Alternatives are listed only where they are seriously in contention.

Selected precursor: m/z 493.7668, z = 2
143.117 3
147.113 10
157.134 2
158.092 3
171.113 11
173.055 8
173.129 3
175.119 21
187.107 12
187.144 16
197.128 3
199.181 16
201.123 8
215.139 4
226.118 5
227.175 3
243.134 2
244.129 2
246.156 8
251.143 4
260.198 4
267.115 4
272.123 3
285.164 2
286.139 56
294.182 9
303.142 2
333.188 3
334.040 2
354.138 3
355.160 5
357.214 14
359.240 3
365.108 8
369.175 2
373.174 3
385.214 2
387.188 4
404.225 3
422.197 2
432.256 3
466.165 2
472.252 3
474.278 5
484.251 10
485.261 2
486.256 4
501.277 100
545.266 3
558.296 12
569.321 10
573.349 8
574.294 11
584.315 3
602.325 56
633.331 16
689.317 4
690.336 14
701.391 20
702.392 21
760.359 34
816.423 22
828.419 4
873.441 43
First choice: LGDVTPASAR 99%
PTMs: none
Molecular formula: C41H71N13O15
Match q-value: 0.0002
Precursor neutral mass: 985.519 Da
Matched peaks: 175.12: y1 +R | 246.16: y2 +A | 333.19: y3 +S | 404.23: y4 +A | 501.28: y5 +P | 251.14: y5++ | 602.33: y6 +T | 701.39: y7 +V | 816.42: y8 +D | 873.44: y9 +G | 171.11: b2 +LG | 286.14: b3 +D | 486.26: b5 +VT | 158.09: y1-NH3 | 484.25: y5-NH3 | 584.32: y6-H2O | 143.12: a2 | 173.06: internal-GD | 173.13: internal-VT-CO | 201.12: internal-VT | 272.12: internal-GDV | 373.17: internal-GDVT

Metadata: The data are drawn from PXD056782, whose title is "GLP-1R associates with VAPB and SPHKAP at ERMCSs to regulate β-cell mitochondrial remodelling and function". Origin (species): Rattus norvegicus. Sample details: material: beta cell line (insulinoma cells); extract: anti-FLAG co-immunoprecipitate, on-bead tryptic digest. Protease for the digest: trypsin. Mass spectrometer: Q Exactive. Fragmentation method: HCD.